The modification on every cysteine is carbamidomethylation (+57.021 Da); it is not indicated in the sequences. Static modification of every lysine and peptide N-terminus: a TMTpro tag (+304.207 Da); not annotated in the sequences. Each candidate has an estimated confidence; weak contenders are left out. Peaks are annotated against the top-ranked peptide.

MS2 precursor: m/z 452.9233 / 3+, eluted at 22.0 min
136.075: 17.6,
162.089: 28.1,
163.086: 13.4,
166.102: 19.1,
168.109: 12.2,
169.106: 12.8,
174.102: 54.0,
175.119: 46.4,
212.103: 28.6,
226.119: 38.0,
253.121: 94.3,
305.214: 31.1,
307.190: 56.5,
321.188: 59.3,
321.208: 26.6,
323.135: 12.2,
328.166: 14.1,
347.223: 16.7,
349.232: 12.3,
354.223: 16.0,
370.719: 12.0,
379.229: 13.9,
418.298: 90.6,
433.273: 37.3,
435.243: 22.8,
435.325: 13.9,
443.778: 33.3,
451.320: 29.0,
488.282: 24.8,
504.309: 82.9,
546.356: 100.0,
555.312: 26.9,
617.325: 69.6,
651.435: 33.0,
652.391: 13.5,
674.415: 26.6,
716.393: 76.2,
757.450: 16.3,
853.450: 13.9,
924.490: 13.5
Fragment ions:
mz,ion
504.309,b2
716.393,y6
617.325,y5
321.188,b3(2+)
175.119,y1
433.273,b1
305.214,whole tag
488.282,y4
435.243,b5(2+)
853.450,y7
924.490,y8
370.719,b4(2+)
First choice: QAHVELAER
Estimated confidence: 99%
Mods: only the fixed ones
Theoretical neutral mass: 1355.7482 Da
Cleavages seen: 6 of 8
Protein: DNA polymerase delta catalytic subunit (Pold1, P52431)
Observed mass: 1355.748 Da
Order not shown by the fragments: L6-E8

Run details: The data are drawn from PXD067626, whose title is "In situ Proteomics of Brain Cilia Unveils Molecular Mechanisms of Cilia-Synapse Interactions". This sample is of Mus musculus origin. Digestion enzyme: trypsin. Dissociation method: HCD.